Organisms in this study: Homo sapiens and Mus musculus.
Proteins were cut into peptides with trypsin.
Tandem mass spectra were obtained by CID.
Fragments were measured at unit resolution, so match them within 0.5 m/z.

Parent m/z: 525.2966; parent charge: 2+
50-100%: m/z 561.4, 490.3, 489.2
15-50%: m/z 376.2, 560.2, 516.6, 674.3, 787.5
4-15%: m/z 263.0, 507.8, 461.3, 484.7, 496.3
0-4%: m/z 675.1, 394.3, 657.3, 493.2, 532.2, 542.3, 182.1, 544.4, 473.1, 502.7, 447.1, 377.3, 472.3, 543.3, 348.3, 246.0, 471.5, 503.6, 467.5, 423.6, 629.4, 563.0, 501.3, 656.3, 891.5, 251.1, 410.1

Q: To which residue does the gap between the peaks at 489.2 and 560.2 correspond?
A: The separation is 71.0, consistent with alanine (A) at residue mass 71.0.

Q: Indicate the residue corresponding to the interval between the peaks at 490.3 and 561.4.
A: The spacing comes out at 71.1. That corresponds to alanine (A), residue mass 71.0.

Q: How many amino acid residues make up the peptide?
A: The peptide is 7 residues long.

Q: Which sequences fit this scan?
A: DM[+15.9949]LLANK[+229.1629] (prob. 99%)

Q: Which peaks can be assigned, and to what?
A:
- 246.0: b2-NH3
- 263.0: b2
- 376.2: y1
- 377.3: y1 isotope
- 394.3: y5++
- 461.3: a4
- 472.3: y2-H2O
- 489.2: b4
- 490.3: y2
- 516.6: precursor-H2O++
- 532.2: a5
- 542.3: b5-H2O
- 544.4: y3-NH3
- 560.2: b5
- 561.4: y3
- 674.3: y4 or b6
- 787.5: y5

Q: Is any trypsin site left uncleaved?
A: Zero missed sites.